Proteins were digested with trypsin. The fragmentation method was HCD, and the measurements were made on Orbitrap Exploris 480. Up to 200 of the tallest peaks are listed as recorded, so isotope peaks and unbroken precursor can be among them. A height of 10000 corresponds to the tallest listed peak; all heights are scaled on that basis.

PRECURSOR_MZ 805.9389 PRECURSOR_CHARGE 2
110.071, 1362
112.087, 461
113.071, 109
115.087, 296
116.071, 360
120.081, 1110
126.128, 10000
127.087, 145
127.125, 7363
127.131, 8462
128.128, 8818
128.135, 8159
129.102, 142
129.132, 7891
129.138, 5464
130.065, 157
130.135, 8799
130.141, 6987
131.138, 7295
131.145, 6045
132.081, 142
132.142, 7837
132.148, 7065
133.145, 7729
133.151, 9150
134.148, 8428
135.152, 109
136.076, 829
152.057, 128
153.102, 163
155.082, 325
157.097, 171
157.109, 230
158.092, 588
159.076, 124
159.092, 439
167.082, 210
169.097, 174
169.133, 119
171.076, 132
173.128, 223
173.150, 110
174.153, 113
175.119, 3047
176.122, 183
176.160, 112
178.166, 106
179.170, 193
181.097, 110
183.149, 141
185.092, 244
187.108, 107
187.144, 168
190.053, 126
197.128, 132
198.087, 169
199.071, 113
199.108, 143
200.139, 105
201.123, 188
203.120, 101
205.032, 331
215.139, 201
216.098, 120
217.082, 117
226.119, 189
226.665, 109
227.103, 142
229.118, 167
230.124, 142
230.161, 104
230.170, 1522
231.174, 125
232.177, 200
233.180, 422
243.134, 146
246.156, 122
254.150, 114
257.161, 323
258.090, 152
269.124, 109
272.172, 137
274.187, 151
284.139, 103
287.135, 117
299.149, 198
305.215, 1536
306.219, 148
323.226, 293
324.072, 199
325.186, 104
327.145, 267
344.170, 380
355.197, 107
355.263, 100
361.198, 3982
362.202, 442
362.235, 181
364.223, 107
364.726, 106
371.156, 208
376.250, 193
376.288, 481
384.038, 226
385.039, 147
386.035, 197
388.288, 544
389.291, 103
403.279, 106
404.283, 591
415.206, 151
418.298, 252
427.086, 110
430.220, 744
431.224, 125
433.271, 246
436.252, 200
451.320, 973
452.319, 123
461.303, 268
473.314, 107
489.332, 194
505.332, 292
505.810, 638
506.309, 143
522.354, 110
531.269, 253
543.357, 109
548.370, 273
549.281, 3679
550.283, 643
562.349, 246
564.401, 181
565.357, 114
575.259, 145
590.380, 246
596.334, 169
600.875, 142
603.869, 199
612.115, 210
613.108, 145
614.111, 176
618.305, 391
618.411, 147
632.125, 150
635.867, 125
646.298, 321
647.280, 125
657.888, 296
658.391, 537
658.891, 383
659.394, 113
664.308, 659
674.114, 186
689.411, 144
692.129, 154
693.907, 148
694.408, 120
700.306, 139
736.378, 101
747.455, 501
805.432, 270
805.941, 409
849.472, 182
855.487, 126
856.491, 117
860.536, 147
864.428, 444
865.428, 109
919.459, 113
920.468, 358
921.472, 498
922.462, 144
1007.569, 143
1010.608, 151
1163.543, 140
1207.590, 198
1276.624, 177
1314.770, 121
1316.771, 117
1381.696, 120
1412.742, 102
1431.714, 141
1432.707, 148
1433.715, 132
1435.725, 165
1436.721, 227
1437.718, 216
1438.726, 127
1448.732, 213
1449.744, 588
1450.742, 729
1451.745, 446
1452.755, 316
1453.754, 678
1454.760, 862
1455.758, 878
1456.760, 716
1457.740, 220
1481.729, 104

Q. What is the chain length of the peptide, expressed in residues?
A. Residue count: 12.

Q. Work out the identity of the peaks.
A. 175.119: y1, 274.187: y2, 549.281: y5, 664.308: y6, 864.428: y8, 1207.590: y11, 404.283: b1, 505.332: b2, 618.411: b3, 747.455: b4, 860.536: b5, 157.109: y1-H2O, 158.092: y1-NH3, 257.161: y2-NH3, 531.269: y5-H2O, 646.298: y6-H2O, 647.280: y6-NH3, 376.288: a1, 805.941: parent++, 112.087: R-NH3 immonium, 305.215: intact tag, 126.128: tag reporter, 127.125: tag reporter, 127.131: tag reporter, 128.128: tag reporter, 128.135: tag reporter, 129.132: tag reporter, 129.138: tag reporter, 130.135: tag reporter, 130.141: tag reporter, 131.138: tag reporter, 131.145: tag reporter, 132.142: tag reporter, 132.148: tag reporter, 133.145: tag reporter, 133.151: tag reporter, 134.148: tag reporter, 135.152: tag reporter, 176.122: y1 M+1, 306.219: intact tag M+1, 550.283: y5 M+1, 865.428: y8 M+1

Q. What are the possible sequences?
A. {"[TMTpro]-VTLELSN[Deamidated]GSMVR": 0.99}

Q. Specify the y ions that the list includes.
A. y1, y2, y5, y6, y8 and y11.

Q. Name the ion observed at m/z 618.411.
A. m/z 618.411 is identified as b3, representing the first 3 residues (VTL), charge 1+.

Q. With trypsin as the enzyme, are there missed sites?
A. Missed cleavages: none.